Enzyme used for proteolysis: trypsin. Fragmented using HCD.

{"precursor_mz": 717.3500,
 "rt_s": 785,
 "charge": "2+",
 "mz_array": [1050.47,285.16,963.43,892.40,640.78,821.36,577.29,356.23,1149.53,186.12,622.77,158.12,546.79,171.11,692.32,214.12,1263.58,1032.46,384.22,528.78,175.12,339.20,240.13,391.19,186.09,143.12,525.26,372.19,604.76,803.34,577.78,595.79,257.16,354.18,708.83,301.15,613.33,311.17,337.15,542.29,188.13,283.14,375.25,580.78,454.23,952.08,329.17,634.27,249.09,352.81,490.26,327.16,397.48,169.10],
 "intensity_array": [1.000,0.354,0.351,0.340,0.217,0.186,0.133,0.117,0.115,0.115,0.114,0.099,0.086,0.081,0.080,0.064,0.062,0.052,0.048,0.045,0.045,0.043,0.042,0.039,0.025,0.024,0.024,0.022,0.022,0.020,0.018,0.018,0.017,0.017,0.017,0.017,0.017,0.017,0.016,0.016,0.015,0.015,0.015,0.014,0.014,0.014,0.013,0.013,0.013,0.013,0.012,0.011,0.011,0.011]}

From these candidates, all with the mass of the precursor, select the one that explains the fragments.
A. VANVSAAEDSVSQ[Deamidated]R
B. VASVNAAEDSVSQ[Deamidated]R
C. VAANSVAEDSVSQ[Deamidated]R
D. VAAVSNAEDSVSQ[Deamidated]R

Answer: A (VANVSAAEDSVSQ[Deamidated]R). Per candidate, the matched b and y ions number 16 for A, 12 for B, 11 for C and 11 for D.

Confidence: 99%
Fragment ions: a2 143.12, b2 171.11, y1 175.12, int(AN) 186.09, int(NV-CO) 186.12, int(NV) 214.12, a3 257.16, int(NVS-H2O) 283.14, b3 285.16, int(NVS) 301.15, a4 356.23, int(ANVS) 372.19, b4 384.22, y3 391.19, b5-NH3 454.23, y4 490.26, b6-NH3 525.26, b6 542.29, y5 577.29, b7 613.33, y6 692.32, precursor-NH3^2+ 708.83, y7-H2O 803.34, y7 821.36, y8 892.40, y9 963.43, y10-H2O 1032.46, y10 1050.47, y11 1149.53, y12 1263.58